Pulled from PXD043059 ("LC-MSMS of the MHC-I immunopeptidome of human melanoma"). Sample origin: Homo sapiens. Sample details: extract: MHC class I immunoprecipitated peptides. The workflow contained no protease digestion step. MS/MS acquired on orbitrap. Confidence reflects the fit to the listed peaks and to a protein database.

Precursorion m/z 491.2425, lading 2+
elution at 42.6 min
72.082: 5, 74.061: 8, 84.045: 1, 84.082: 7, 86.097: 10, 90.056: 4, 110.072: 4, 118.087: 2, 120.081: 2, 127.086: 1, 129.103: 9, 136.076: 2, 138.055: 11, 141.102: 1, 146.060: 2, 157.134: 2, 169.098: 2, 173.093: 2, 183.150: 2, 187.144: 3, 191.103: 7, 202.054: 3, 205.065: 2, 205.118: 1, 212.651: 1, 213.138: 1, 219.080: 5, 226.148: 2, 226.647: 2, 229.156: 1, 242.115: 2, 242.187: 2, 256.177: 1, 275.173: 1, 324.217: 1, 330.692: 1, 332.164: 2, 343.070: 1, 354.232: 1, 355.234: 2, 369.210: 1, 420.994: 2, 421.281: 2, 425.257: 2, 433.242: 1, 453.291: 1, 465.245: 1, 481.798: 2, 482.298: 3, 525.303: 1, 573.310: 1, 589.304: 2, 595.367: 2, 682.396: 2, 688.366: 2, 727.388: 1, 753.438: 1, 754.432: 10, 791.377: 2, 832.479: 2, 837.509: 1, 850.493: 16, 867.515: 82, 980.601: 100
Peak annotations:
y1 +A 90.056
y2 +T 191.103
b2 +AM(+15.99) 219.080
b3 +L 332.164
b5 +KE 589.304
b6 +V 688.366
b7 +C 791.377
y2-H2O 173.093
b5-CH4SO 525.303
b7-CH4SO 727.388
immonium V 72.082
immonium T 74.061
immonium E-H2O 84.045
immonium K-NH3 84.082
immonium L/I 86.097
ID: AM(+15.99)LKEVCTA
Assignment confidence: high, 90%
Precursor mass error: +3.4 ppm | Share of listed intensity explained: 17% | Bonds covered: 6 of 8 | Protein: Signal recognition particle subunit SRP54 (SRP54, P61011) | Position in protein: 30-38 | Protein's organism: Homo sapiens | Measured neutral mass: 980.470 Da | Stretches of unproven order: A1-M2, K4-E5